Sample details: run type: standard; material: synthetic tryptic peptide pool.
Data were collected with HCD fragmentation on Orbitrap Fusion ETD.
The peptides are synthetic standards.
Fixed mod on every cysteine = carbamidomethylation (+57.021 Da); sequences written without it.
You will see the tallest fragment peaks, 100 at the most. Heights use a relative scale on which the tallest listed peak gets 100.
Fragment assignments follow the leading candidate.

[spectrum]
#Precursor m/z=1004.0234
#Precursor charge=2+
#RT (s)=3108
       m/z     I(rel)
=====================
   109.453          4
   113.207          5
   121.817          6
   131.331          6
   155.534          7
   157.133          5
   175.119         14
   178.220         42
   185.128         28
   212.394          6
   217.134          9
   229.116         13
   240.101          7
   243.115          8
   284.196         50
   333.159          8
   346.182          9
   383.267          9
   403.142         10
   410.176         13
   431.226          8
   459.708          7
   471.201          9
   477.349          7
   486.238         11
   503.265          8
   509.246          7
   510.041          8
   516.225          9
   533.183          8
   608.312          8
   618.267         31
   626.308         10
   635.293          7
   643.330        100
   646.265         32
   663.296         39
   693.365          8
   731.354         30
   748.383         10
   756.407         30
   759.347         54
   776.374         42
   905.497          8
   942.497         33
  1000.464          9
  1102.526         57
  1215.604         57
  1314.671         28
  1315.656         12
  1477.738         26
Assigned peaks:
175.119: y1
643.330: y5
756.407: y6
942.497: y7
1102.526: y8
1215.604: y9
608.312: y9^2
1314.671: y10
1477.738: y11
185.128: b2
284.196: b3
383.267: b4
693.365: b6
626.308: y5-NH3
157.133: a2
346.182: internal-VVM[Oxidation]
410.176: internal-VM[Oxidation]Y
509.246: internal-VVM[Oxidation]Y
1315.656: y10 13C
Possible sequences:
  AIVVM[Oxidation]YVICWLPYHAR (99%)
Molecular formula: C95H143N23O21S2 | Error: +2.6 ppm | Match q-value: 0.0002 | Precursor neutral mass: 2006.032 Da | Residues the ladder does not order: A1-I2, P12-A15